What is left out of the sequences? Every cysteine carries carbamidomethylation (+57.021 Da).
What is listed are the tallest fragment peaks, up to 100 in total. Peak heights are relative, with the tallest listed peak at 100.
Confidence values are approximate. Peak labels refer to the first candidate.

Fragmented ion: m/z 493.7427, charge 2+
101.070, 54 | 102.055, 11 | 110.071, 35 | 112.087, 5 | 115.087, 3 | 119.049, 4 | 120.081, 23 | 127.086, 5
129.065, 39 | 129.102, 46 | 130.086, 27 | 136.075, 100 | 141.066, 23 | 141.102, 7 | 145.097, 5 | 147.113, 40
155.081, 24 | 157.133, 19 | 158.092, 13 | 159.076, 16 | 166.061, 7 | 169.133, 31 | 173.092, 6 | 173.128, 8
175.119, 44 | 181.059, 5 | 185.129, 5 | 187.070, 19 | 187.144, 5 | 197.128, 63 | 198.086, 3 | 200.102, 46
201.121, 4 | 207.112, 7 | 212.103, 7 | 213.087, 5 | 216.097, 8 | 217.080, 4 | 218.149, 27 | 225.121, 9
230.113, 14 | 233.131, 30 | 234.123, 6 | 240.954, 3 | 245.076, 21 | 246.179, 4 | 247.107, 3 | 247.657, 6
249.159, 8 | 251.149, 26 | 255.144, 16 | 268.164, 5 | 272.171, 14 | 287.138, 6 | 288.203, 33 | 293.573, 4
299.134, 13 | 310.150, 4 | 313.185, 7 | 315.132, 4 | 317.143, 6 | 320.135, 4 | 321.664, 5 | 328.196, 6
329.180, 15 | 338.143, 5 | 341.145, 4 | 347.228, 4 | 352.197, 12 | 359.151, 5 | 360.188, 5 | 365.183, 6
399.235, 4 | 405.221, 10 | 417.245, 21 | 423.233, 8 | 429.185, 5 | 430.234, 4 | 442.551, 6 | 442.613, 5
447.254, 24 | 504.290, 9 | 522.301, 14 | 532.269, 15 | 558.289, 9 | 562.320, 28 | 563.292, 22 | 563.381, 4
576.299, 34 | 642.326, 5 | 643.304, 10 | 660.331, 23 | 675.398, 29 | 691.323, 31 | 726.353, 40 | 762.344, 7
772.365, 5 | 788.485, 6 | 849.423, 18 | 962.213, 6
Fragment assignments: {"a2": 197.128, "immonium Q": 101.070, "y1-H2O": 129.102, "y1": 147.113, "y5": 576.299, "y6": 691.323, "y2": 218.149, "y1-NH3": 130.086, "y4": 447.254, "y3-NH3": 329.180, "immonium E": 102.055, "y5-H2O": 558.289, "b2": 225.121, "b2-H2O": 207.112, "y3-H2O": 328.196, "a3": 268.164, "y2-NH3": 201.121, "y4-NH3": 430.234}
Hits:
- [Gln->pyro-Glu]-QLADETQAK (0.99)
Elemental formula: C41H67N11O17
Calculated monoisotopic mass: 985.4716 Da
Precursor error: -0.8 ppm
Matched intensity: 27%
Backbone bonds with an ion: 6 of 8
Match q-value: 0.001
Observed mass: 985.471 Da
Probable co-eluting peptide: LHTAVQTAQDELR (3+), giving y1 175.119, b2 251.149, y2 288.203, b3 352.197, y3 417.245, b4 423.233, b5 522.301, y4 532.269, y5 660.331

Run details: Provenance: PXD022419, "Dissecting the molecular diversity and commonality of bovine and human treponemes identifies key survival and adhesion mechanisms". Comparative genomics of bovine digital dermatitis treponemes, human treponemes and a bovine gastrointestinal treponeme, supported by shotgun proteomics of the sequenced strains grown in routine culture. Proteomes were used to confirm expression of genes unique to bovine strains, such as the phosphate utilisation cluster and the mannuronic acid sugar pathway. Experimental condition: material: cell pellet. Digestion enzyme: trypsin. The experiment used Q Exactive as its mass spectrometer.